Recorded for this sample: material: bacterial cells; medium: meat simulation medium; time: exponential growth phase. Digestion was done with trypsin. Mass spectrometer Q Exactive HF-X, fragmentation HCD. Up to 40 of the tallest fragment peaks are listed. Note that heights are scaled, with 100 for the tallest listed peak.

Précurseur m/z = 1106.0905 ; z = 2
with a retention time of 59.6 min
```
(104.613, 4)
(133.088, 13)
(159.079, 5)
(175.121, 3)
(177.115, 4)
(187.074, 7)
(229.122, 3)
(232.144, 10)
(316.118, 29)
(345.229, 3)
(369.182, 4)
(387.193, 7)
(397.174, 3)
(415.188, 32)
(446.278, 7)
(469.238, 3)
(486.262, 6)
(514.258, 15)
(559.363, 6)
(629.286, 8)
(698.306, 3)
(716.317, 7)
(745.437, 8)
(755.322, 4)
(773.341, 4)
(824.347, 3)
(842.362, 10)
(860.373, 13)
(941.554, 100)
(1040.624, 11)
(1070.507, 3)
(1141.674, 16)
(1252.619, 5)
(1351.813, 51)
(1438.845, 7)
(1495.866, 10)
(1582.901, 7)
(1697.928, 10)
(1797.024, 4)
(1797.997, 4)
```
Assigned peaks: y1 175.121 | y2 232.144 | y3 345.229 | y4 446.278 | y5 559.363 | y7 745.437 | y9 941.554 | y10 1040.624 | y11 1141.674 | y13 1351.813 | y14 1438.845 | y15 1495.866 | y16 1582.901 | y17 1697.928 | b2 187.074 | b3 316.118 | b4 415.188 | b5 514.258 | b6 629.286 | b7 716.317 | b8 773.341 | b9 860.373 | b11 1070.507 | b4-H2O 397.174 | b7-H2O 698.306 | b9-H2O 842.362 | b13-H2O 1252.619 | a2 159.079 | a4 387.193 | a5 486.262 | internal EV 229.122
Proposed peptide: N(+0.98)AEVVDSGSPITVPVGEITLGR
Probability correct: 0.99
Mods: deamidation on N1 | Formula: C95H159N25O35 | Calculated mass: 2210.1430 Da | Precursor error: +10.6 ppm | Intensity explained: 91% | Bonds covered: 17 of 21 | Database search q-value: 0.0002 | Stretches of unproven order: N1-A2, P10-I11, P14-V15, G16-E17